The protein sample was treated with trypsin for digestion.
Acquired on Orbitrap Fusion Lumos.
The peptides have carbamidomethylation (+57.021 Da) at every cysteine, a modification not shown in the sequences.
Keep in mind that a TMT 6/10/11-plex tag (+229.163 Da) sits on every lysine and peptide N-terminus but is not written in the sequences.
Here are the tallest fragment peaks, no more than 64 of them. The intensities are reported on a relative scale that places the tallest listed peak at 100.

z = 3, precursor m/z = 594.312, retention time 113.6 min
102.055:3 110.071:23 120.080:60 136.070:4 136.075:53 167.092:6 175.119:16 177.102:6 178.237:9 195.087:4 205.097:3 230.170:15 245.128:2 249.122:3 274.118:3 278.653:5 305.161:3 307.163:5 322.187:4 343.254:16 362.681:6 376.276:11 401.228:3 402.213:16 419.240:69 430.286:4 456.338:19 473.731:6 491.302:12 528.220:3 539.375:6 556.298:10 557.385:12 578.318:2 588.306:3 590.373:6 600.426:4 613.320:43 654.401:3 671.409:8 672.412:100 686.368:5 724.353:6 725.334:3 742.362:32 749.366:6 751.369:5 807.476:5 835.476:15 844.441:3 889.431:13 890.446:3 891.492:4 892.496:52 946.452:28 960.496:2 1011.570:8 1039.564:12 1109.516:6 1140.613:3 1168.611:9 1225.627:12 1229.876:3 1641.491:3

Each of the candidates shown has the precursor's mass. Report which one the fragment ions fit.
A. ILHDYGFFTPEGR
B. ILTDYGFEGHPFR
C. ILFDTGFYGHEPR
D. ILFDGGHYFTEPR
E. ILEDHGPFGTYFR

Option B: ILTDYGFEGHPFR. Compare the matched b and y ions: 3 for A, 21 for B, 3 for C, 3 for D and 5 for E.

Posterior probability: 99%
Ion assignments: 175.119 y1+, 322.187 y2+, 419.240 y3+, 556.298 y4+, 278.653 y4++, 613.320 y5+, 307.163 y5++, 742.362 y6+, 889.431 y7+, 946.452 y8+, 473.731 y8++, 1109.516 y9+, 343.254 b1+, 456.338 b2+, 557.385 b3+, 672.412 b4+, 835.476 b5+, 892.496 b6+, 1039.564 b7+, 1168.611 b8+, 1225.627 b9+, 305.161 y2-NH3+, 401.228 y3-H2O+, 402.213 y3-NH3+, 724.353 y6-H2O+, 725.334 y6-NH3+, 362.681 y6-H2O++, 539.375 b3-H2O+, 654.401 b4-H2O+, 807.476 a5+, 1011.570 a7+, 1140.613 a8+, 588.306 p-H2O+++, 167.092 internal GH-CO, 177.102 internal GF-CO, 195.087 internal GH, 205.097 internal GF, 245.128 internal PF, 102.055 immonium E, 110.071 immonium H, 120.080 immonium F, 136.075 immonium Y, 230.170 intact tag